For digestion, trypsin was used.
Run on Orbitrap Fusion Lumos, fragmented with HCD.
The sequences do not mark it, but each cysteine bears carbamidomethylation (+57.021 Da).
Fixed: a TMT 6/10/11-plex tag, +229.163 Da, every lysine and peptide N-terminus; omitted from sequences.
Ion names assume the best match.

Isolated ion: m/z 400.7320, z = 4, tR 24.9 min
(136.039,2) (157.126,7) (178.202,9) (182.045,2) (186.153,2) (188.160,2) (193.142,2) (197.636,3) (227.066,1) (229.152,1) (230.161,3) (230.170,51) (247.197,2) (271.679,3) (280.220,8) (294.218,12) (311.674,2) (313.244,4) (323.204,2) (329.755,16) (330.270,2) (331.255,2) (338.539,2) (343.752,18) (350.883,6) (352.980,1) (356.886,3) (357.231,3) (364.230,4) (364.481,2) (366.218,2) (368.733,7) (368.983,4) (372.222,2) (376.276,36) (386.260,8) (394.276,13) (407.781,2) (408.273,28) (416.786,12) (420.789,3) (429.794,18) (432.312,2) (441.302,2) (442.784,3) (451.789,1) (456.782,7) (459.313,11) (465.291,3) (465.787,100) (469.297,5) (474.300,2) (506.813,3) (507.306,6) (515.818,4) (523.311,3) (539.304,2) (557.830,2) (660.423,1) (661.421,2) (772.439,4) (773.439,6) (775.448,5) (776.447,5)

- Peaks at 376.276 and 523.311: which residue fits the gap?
  Between the peaks lies a gap of 147.035, matching methionine (M) with oxidation, for which the residue mass is 147.035.

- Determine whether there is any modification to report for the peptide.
  Yes, as follows: oxidation on M5 and oxidation on M6.

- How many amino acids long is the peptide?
  7 residues long.

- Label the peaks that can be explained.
  y1 +K at 376.276, y2 +M[Oxidation] at 523.311, b1 2+ +K at 294.218, b2 2+ +V at 343.752, b3 2+ +E at 408.273, b4 2+ +D at 465.787, b5 2+ +M[Oxidation] at 539.304, y2-CH4SO at 459.313, b4-H2O 2+ at 456.782, intact tag at 230.170

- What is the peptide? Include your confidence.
  KVEDM[Oxidation]M[Oxidation]K, 99%

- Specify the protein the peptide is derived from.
  Elongation factor 2 (Eef2, P58252), residues 252 to 258.

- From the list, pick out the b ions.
  b1, b2, b3, b4 and b5.